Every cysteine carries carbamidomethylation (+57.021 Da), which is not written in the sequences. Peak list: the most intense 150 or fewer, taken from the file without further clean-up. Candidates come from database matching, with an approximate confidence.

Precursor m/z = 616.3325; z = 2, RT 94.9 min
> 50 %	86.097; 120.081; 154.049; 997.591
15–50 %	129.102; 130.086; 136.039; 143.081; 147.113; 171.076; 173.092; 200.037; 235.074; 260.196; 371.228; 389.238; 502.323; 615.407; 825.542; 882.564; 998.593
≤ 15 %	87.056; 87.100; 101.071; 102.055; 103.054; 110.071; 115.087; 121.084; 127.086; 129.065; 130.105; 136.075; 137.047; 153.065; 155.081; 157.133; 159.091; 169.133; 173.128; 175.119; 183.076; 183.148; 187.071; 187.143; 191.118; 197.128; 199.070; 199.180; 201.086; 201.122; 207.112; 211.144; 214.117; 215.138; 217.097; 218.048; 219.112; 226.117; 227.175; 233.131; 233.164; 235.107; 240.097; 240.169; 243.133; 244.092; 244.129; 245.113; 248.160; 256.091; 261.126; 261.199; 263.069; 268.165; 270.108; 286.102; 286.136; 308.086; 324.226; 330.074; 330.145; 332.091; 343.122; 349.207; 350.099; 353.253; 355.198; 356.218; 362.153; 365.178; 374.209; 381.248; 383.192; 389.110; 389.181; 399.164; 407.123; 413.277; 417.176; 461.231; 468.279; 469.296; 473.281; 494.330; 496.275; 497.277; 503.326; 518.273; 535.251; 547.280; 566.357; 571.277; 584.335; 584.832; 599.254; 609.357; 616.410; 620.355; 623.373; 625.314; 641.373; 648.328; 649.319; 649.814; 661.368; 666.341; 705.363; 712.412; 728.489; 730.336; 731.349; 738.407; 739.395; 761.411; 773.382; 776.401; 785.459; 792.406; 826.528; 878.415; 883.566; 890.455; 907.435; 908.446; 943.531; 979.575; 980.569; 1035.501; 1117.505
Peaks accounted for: 147.113 is y1 +K; 260.196 is y2 +I; 389.238 is y3 +E; 502.323 is y4 +L; 728.489 is y6 +LL; 825.542 is y7 +P; 413.277 is y7²⁺; 882.564 is y8 +G; 997.591 is y9 +D; 235.074 is b2 +SM[+15.9949]; 350.099 is b3 +D; 407.123 is b4 +G; 730.336 is b7 +PLL; 129.102 is y1-H2O; 130.086 is y1-NH3; 371.228 is y3-H2O; 979.575 is y9-H2O; 171.076 is b2-CH4SO; 286.102 is b3-CH4SO; 332.091 is b3-H2O; 343.122 is b4-CH4SO; 389.110 is b4-H2O; 599.254 is b6-H2O; 666.341 is b7-CH4SO; 584.335 is prec-CH4SO²⁺; 268.165 is internal GPL; 270.108 is internal DGP; 324.226 is internal PLL; 356.218 is internal LLE; 381.248 is internal GPLL; 383.192 is internal DGPL; 566.357 is internal PLLLE; 86.097 is imm L/I; 102.055 is imm E; 87.100 is imm L/I+i; 130.105 is y1-H2O+i; 261.199 is y2+i; 503.326 is y4+i; 584.832 is prec-CH4SO²⁺+i; 883.566 is y8+i; 998.593 is y9+i
Matches:
1. SM[+15.9949]DGPLLLEIK (prob. 99%)
Mods: oxidation on M2 | Chemical formula: C54H94N12O18S | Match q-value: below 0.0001 | From protein: 2-hydroxyacyl-CoA lyase 2 (MEDL_24594, A0A8S3RW58) | Location: 420-430 | Order taken from the database: S1-M2
Probably mixed in: EAFSLFDKDGDGTITTK, 3+, precursor 615.64. Ions: 201.086 is b2; 248.160 is y2; 349.207 is y3; 620.355 is y6; 792.406 is y8; 907.435 is y9

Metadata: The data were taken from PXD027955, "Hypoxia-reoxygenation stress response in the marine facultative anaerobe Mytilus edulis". Biological source: Mytilus edulis. Experimental condition: material: digestive gland mitochondria; extract: phosphoprotein enrichment; treatment: normoxic control. Enzyme used for proteolysis: trypsin. The mass spectrometer was Q Exactive.